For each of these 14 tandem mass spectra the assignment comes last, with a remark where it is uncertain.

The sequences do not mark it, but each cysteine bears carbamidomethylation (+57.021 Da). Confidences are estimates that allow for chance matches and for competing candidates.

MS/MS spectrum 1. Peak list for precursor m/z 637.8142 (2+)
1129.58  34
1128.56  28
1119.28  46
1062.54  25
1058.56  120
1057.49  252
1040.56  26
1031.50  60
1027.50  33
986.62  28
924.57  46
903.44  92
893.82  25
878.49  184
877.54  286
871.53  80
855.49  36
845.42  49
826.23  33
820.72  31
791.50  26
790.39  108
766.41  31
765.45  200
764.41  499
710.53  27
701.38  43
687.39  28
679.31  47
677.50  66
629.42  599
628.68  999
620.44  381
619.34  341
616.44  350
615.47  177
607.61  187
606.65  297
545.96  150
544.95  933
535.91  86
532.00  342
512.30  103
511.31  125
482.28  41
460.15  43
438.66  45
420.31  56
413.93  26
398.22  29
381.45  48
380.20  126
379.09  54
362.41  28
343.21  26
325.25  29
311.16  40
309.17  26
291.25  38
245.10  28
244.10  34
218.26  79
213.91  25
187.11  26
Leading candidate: none found

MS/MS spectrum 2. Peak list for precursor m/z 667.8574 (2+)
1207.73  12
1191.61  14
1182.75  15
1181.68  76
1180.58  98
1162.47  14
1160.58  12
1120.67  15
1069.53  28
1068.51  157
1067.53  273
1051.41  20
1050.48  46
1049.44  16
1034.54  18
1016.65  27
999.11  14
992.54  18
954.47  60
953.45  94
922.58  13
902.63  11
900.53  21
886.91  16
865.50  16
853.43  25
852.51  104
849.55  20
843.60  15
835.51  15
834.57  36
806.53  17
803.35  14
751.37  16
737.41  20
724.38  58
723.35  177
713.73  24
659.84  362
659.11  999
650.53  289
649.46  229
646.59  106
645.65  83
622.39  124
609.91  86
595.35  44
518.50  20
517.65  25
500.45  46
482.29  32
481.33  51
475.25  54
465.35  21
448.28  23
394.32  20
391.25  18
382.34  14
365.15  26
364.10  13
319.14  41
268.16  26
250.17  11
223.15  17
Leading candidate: (+26.02)-KLNTETFGVSGR [fairly confident]
Fragment annotation:
y3: 319.14
y5: 475.25
y6: 622.39
y7: 723.35
y8: 852.51
y9: 953.45
y10: 1067.53
y11: 1180.58
b2: 268.16
b9: 1016.65
b11: 1160.58
y10-NH3: 1050.48
b3-NH3: 365.15
b4-H2O: 465.35
b5-NH3: 595.35
b8-NH3: 900.53
prec-H2O 2+: 659.11
prec-NH3 2+: 659.84
y7 13C: 724.38
y8 13C: 853.43
y9 13C: 954.47
y10-NH3 13C: 1051.41
y10 13C: 1068.51
y11 13C: 1181.68

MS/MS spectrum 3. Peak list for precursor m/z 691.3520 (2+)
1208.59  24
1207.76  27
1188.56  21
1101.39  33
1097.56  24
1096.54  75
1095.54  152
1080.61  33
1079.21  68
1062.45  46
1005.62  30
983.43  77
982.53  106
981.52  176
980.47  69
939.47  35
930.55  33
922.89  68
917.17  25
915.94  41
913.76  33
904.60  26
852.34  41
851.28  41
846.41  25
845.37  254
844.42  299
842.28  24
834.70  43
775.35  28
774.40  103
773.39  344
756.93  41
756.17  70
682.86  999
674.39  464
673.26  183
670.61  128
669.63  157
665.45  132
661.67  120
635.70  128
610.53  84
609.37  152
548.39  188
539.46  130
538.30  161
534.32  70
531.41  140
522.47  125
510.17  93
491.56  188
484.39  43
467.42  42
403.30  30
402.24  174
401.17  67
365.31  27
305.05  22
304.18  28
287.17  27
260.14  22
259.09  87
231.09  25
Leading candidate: (+26.02)-LFNHANQEVQR [fairly confident]
Fragment annotation:
y3: 402.24
y4: 531.41
y6: 773.39
y7: 844.42
y8: 981.52
y8 2+: 491.56
y9: 1095.54
y9 2+: 548.39
b2: 287.17
b3: 401.17
b4: 538.30
b5: 609.37
b8: 980.47
b9-NH3: 1062.45
a2: 259.09
y3 13C: 403.30
y6 13C: 774.40
y8 13C: 982.53
y9 13C: 1096.54

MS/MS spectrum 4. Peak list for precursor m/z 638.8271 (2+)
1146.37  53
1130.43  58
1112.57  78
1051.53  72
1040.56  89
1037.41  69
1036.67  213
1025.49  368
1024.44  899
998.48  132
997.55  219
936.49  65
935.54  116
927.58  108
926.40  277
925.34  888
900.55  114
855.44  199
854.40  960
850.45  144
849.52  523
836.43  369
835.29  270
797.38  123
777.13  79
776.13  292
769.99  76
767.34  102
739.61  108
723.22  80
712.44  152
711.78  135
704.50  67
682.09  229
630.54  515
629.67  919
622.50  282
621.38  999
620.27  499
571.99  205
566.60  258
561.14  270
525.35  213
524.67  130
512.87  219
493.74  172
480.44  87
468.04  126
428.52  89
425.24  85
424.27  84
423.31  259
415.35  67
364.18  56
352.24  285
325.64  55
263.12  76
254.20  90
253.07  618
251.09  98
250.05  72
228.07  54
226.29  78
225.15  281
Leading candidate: (+26.02)-ILVAGDSM(+15.99)DSVK [leaning]
Fragment annotation:
y6: 682.09
y7: 797.38
y8: 854.40
y9: 925.34
y10: 1024.44
y10 2+: 512.87
b2: 253.07
b3: 352.24
b4: 423.31
b5: 480.44
b11: 1130.43
y2-H2O: 228.07
b11-H2O: 1112.57
a2: 225.15
prec-H2O 2+: 629.67
b4 13C: 424.27
y8 13C: 855.44
y10 13C: 1025.49

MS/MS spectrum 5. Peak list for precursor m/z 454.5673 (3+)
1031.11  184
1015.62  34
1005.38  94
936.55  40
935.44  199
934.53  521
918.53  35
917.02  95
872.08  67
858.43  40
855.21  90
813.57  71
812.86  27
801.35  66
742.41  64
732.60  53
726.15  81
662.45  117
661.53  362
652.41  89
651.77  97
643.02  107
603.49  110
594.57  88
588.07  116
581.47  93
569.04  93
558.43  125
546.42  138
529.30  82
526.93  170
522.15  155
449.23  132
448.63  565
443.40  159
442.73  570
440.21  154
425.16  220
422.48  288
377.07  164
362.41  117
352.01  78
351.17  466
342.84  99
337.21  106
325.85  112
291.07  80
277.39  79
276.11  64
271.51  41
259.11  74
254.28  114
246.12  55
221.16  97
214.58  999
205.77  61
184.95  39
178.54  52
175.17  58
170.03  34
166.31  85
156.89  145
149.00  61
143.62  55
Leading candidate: RRN(+0.98)GSEGNITTR [confident]
Elemental formula: C52H92N22O21
Fragment annotation:
y1: 175.17
y2: 276.11
y3: 377.07
y6: 661.53
y9: 934.53
y11 2+: 603.49
b3 2+: 214.58
b6 2+: 351.17
y2-NH3: 259.11
b11 2+ or y11-H2O 2+: 594.57
prec-H2O 3+: 448.63
y6 13C: 662.45
y9 13C: 935.44

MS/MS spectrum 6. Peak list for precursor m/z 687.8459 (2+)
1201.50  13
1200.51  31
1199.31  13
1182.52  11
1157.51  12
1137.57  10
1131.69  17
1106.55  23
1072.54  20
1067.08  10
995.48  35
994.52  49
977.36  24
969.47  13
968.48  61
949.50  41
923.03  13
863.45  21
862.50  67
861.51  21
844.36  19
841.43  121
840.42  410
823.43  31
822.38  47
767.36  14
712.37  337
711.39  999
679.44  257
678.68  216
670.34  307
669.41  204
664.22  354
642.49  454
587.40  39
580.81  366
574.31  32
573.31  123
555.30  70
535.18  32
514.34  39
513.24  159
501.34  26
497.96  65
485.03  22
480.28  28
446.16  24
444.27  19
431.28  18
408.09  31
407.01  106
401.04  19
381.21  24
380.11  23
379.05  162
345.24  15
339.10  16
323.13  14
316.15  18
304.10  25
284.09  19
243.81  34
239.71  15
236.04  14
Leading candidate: (+26.02)-CGYKEPTPIQR [leaning]
Fragment annotation:
y4: 513.24
y6: 711.39
y7: 840.42
y8: 968.48
b3: 407.01
b4: 535.18
b5: 664.22
b9: 1072.54
b10: 1200.51
y7-H2O: 822.38
b7-H2O: 844.36
b10-H2O: 1182.52
a3: 379.05
prec-H2O 2+: 678.68
b3 13C: 408.09
y4 13C: 514.34
y6 13C: 712.37
y7 13C: 841.43
y8 13C: 969.47
b10 13C: 1201.50

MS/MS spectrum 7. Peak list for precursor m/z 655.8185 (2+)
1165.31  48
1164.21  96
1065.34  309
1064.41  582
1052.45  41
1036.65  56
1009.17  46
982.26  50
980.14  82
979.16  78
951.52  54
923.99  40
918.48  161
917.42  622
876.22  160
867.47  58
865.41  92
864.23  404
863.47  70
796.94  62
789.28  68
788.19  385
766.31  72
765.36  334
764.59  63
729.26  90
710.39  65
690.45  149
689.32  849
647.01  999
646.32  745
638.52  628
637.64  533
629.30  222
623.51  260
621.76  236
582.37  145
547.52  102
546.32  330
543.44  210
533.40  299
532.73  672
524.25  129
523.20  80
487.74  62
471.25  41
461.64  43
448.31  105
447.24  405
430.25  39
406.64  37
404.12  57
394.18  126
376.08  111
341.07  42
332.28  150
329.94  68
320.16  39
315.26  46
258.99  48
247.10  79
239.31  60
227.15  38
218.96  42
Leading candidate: FVM(+15.99)EVE(+14.02)VDGQK [fairly confident]
Elemental formula: C57H91N13O20S
Fragment annotation:
y3: 332.28
y4: 447.24
y5: 546.32
y6: 689.32
y7: 788.19
y8: 917.42
y9: 1064.41
y9 2+: 532.73
y10 2+: 582.37
b2: 247.10
b3: 394.18
b4: 523.20
b6: 765.36
b7: 864.23
y3-NH3: 315.26
y4-NH3: 430.25
b3-H2O: 376.08
prec-H2O 2+: 647.01
y4 13C: 448.31
y5 13C: 547.52
y6 13C: 690.45
b6 13C: 766.31
y7 13C: 789.28
b7 13C: 865.41
y8 13C: 918.48
y9 13C: 1065.34

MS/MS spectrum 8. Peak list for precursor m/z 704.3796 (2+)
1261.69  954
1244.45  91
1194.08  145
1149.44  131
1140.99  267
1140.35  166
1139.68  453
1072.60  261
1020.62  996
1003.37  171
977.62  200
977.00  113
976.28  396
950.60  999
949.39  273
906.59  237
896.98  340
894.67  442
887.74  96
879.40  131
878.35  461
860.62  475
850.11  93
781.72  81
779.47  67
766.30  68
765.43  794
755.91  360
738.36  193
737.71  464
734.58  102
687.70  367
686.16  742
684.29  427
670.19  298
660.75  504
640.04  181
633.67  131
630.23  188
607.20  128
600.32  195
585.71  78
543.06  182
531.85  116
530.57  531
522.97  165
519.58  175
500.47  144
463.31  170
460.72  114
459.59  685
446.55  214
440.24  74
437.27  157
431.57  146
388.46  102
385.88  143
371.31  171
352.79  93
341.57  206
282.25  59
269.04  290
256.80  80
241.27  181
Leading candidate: (+26.02)-ELYADFIAAQIK [fairly confident]
Fragment annotation:
y3: 388.46
y4: 459.59
y5: 530.57
y9: 976.28
y10: 1139.68
b2: 269.04
b6: 765.43
b7: 878.35
b8: 949.39
b9: 1020.62
b11: 1261.69
y3-NH3: 371.31
b5-H2O: 600.32
a2: 241.27
y4 13C: 460.72
b6 13C: 766.30
b7 13C: 879.40

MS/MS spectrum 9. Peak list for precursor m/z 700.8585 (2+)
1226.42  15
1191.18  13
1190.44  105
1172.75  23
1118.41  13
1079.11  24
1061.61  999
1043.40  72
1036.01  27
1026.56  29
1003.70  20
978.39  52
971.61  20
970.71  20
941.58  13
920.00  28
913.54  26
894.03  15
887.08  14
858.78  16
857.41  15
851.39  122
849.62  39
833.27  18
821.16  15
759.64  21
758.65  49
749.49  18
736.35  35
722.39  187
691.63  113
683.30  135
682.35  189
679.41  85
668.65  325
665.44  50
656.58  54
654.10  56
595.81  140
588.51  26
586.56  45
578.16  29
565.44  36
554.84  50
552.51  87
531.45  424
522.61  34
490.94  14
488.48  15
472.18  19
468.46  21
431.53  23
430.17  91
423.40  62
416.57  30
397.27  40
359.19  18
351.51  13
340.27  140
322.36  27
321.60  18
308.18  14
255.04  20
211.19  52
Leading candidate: (+26.02)-ALEPLEGLETM(+15.99)R [fairly confident]
Fragment annotation:
y3: 423.40
y4: 552.51
y5: 665.44
y6: 722.39
y7: 851.39
y9: 1061.61
y9 2+: 531.45
y10: 1190.44
y10 2+: 595.81
b2: 211.19
b3: 340.27
b6: 679.41
b7: 736.35
b8: 849.62
b9: 978.39
y10-H2O: 1172.75
prec-H2O 2+: 691.63

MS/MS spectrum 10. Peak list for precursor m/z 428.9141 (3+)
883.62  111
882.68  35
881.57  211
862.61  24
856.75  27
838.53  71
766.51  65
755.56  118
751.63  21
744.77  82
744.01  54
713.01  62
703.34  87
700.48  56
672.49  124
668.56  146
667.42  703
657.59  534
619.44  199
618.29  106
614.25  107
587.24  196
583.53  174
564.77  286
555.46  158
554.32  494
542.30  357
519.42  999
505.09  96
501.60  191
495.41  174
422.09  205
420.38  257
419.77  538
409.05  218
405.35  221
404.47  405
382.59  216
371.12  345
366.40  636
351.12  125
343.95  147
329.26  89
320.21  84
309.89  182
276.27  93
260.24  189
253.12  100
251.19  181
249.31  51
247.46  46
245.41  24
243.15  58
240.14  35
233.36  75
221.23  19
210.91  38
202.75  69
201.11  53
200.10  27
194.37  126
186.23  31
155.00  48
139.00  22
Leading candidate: (+26.02)-LREEIVDKTR [tentative]
Fragment annotation:
y2: 276.27
y3: 404.47
y3 2+: 202.75
y4: 519.42
y4 2+: 260.24
y5: 618.29
y5 2+: 309.89
y6 2+: 366.40
y8 2+: 495.41
b4: 554.32
b5: 667.42
b6: 766.51
b7: 881.57
b9 3+: 371.12
b4 13C: 555.46
b5 13C: 668.56
b7 13C: 882.68

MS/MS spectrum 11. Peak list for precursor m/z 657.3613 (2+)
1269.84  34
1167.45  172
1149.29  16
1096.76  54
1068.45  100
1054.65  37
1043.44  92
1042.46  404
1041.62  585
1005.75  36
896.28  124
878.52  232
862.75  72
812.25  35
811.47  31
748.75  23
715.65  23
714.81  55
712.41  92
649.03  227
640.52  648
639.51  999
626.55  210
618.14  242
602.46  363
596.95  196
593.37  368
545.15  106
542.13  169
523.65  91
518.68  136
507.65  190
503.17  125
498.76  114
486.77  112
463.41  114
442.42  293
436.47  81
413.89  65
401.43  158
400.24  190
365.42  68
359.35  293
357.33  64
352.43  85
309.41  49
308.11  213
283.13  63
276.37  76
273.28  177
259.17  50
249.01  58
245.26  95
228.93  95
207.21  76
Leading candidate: (+26.02)-VFYYLVQDLK [leaning]
Fragment annotation:
y4: 503.17
y5: 602.46
y7: 878.52
y8: 1041.62
b2: 273.28
b3: 436.47
b5: 712.41
b6: 811.47
b8: 1054.65
b9: 1167.45
y3-H2O: 357.33
a2: 245.26
y8 13C: 1042.46

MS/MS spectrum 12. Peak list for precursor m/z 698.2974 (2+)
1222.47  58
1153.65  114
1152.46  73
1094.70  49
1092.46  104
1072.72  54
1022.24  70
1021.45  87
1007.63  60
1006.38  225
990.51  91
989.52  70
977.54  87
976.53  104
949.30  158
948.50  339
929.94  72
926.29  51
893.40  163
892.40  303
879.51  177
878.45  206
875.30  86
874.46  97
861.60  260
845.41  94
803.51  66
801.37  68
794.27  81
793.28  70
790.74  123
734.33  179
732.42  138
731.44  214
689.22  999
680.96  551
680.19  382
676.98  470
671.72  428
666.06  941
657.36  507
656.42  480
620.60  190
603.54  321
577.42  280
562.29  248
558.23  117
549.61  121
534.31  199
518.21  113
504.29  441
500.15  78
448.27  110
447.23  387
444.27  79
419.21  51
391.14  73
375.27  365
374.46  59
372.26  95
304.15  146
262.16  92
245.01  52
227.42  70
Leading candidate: (+42.01)-ESMQM(+15.99)QVEAER [leaning]
Fragment annotation:
y2: 304.15
y3: 375.27
y4: 504.29
y5: 603.54
y6: 731.44
y7: 878.45
y8: 1006.38
b4: 518.21
b6: 793.28
b7: 892.40
b8: 1021.45
b9: 1092.46
y8-NH3: 989.52
b3-H2O: 372.26
b4-H2O: 500.15
b7-H2O: 874.46
prec-H2O 2+: 689.22
b7 13C: 893.40

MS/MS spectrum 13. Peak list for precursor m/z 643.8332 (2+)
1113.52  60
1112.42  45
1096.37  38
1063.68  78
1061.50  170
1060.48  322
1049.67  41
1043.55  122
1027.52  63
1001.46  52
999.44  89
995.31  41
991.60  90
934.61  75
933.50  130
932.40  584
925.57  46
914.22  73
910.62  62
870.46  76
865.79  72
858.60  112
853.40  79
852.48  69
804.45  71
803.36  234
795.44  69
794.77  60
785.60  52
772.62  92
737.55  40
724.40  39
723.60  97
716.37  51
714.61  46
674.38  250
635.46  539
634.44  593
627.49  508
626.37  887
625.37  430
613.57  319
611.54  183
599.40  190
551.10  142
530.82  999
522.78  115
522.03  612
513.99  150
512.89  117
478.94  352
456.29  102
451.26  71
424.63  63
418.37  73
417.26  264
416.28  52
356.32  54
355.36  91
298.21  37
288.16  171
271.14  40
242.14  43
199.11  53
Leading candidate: LLQEENE(+14.02)ELR [fairly confident]
Elemental formula: C54H91N15O21
Fragment annotation:
y2: 288.16
y3: 417.26
y5: 674.38
y6: 803.36
y7: 932.40
y8: 1060.48
y8 2+: 530.82
b3: 355.36
b7: 870.46
b8: 999.44
b9: 1112.42
y2-NH3: 271.14
y8-NH3: 1043.55
b7-H2O: 852.48
b7-NH3: 853.40
a2: 199.11
a4: 456.29
prec-H2O 2+: 634.44
y3 13C: 418.37
y6 13C: 804.45
y7 13C: 933.50
y8 13C: 1061.50

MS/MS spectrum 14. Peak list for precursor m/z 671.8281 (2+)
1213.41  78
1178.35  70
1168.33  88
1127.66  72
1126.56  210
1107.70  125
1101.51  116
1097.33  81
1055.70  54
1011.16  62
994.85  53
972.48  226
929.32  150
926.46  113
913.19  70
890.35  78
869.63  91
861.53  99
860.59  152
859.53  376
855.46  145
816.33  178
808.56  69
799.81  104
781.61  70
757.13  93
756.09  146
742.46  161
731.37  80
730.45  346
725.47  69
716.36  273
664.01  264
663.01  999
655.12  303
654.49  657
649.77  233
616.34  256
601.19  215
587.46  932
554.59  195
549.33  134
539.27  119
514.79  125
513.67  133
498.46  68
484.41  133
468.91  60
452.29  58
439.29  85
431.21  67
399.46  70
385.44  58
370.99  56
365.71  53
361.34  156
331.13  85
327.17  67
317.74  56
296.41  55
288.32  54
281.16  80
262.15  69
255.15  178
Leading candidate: AAVELEE(+14.02)PEDAR [tentative]; AAVELE(+14.02)EPEDAR [doubtful]; AAVELEEPE(+14.02)DAR [doubtful]
Same sequence; the site is what is uncertain.
Fragment annotation under the best match:
y3: 361.34
y5: 587.46
y6: 730.45
y6 2+: 365.71
y7: 859.53
y8: 972.48
y9: 1101.51
y10 2+: 601.19
b5: 484.41
prec-H2O 2+: 663.01
y6 13C: 731.37
y7 13C: 860.59

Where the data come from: Taxonomy: Homo sapiens. Enzymatic digestion was performed using trypsin. The fragment scans are low resolution (about ±0.5 m/z).